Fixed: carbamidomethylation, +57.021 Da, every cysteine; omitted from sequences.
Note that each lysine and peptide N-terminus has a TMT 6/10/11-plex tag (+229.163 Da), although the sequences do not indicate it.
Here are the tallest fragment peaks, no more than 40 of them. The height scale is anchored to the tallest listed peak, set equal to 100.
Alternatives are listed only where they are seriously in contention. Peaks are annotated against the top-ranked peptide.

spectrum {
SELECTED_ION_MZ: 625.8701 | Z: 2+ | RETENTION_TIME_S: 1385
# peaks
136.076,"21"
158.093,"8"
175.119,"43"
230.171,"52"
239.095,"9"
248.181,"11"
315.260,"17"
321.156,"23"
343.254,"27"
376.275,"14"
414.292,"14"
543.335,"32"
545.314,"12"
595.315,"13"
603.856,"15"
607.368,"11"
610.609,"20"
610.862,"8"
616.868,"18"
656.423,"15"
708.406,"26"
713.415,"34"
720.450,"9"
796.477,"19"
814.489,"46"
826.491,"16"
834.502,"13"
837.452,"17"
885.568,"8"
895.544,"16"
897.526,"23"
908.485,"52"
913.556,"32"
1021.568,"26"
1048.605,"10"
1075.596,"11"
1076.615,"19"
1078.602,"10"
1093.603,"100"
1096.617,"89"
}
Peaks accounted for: 175.119: y1; 595.315: y5; 708.406: y6; 837.452: y7; 908.485: y8; 343.254: b1; 414.292: b2; 543.335: b3; 656.423: b4; 814.489: b6; 913.556: b7; 1076.615: b8; 158.093: y1-NH3; 321.156: y2-NH3; 796.477: b6-H2O; 895.544: b7-H2O; 315.260: a1; 616.868: precursor-H2O²⁺; 136.076: immonium Y; 230.171: whole tag
Peptide candidates:
  LAELGTVYR	99%
Molecular formula: C54[13C]4H96N13[15N]O16 | Error: +1.9 ppm | Share of listed intensity explained: 53% | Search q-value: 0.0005 | From protein: threonine--tRNA ligase (CHLRE_10g421600v5, A0A2K3D985) | Residues: 341-349 | Protein's organism: Chlamydomonas reinhardtii | Precursor neutral mass: 1249.726 Da | Stretches of unproven order: G5-T6

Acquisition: The sample was obtained from Chlamydomonas reinhardtii. Conditions of this sample: material: extracellular vesicles from culture medium. The protein sample was treated with trypsin for digestion. How were the spectra acquired? On Orbitrap Fusion, using HCD.